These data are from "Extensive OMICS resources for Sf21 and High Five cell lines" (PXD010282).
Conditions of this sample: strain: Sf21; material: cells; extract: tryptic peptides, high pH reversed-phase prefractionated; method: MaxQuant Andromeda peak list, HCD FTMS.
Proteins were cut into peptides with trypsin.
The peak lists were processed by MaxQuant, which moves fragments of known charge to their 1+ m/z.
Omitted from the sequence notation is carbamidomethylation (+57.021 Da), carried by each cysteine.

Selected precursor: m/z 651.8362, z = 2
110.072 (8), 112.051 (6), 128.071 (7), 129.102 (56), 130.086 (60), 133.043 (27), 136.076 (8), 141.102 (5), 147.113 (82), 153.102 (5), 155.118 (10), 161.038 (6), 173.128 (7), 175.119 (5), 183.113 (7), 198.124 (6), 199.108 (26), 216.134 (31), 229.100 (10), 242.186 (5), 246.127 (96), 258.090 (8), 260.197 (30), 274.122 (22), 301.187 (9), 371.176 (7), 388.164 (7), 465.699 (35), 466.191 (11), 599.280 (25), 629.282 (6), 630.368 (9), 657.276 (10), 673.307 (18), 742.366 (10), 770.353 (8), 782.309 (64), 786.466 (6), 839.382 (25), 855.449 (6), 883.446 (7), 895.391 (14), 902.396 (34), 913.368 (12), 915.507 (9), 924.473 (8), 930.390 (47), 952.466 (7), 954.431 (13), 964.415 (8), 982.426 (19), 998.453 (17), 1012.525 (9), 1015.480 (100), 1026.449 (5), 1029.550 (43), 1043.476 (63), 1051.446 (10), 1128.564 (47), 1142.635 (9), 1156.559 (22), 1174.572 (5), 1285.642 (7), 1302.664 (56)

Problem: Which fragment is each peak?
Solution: 147.11 y1 +K; 260.20 y2 +I; 630.37 y5 +PCI; 786.47 y6 +R; 915.51 y7 +E; 1029.55 y8 +N; 1142.64 y9 +L; 274.12 b2 +CL; 388.16 b3 +N; 673.31 b5 +ER; 770.35 b6 +P; 930.39 b7 +C; 465.70 b7++; 1043.48 b8 +I; 1156.56 b9 +I; 129.10 y1-H2O; 130.09 y1-NH3; 242.19 y2-H2O; 1012.53 y8-NH3; 913.37 b7-NH3; 1026.45 b8-NH3; 133.04 a1; 246.13 a2; 742.37 a6; 902.40 a7; 1015.48 a8; 1128.56 a9; 1302.66 prec; 258.09 int. PC; 371.18 int. PCI

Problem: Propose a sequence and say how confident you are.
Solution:
1) CLNERPCIIK (near certain, 99%)